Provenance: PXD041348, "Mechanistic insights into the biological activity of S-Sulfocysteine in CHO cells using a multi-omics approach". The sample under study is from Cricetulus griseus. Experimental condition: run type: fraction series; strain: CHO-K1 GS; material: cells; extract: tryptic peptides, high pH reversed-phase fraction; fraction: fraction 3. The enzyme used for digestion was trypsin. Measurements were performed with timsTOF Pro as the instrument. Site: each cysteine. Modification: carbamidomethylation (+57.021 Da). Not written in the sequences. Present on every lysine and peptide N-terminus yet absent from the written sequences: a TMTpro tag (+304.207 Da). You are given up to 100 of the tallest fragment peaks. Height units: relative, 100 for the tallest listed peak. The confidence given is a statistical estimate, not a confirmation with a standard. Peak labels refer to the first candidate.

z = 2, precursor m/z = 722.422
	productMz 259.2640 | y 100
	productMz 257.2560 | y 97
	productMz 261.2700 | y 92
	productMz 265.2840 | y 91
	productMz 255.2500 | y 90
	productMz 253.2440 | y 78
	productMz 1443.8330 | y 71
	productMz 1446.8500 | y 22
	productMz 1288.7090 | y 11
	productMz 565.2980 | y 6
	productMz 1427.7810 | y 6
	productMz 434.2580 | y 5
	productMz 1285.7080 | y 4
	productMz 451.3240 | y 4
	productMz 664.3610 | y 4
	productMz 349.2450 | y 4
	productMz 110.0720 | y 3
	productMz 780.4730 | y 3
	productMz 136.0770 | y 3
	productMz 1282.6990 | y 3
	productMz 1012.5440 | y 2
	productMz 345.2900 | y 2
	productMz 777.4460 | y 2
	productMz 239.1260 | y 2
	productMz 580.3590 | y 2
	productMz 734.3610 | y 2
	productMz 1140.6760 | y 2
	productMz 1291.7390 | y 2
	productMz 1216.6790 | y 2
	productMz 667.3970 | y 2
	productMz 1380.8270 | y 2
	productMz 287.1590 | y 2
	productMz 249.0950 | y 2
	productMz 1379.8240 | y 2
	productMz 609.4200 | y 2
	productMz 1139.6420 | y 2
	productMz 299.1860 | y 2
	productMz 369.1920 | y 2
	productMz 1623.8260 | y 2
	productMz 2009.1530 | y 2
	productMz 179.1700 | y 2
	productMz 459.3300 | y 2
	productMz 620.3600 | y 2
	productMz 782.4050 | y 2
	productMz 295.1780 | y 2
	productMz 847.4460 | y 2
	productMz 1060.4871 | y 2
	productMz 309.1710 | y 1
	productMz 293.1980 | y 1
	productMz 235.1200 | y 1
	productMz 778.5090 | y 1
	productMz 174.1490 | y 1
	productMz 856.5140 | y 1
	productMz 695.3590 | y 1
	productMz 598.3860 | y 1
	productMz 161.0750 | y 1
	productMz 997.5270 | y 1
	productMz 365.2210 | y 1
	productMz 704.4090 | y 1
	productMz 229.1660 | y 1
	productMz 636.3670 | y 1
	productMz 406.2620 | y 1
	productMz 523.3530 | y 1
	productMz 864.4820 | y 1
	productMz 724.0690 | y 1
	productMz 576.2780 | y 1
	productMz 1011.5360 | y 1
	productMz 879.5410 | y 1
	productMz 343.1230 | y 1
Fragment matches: y1 +K at 451.3240, y2 +E at 580.3590, y3 +S at 667.3970, y4 +L at 780.4730, y5 +V at 879.5410, b1 +E at 434.2580, b2 +M at 565.2980, b3 +V at 664.3610, b4 +L at 777.4460, b5 +S at 864.4820, a1 at 406.2620, a3 at 636.3670, precursor at 1443.8330
Sequence: EMVLSEK
Confidence: probable, 90%
Molecular formula: C51[13C]14H112N10[15N]4O19S | Monoisotopic mass: 1442.8300 Da | Share of listed intensity explained: 13% | Backbone bonds with an ion: 6 of 6 | Order not shown by the fragments: none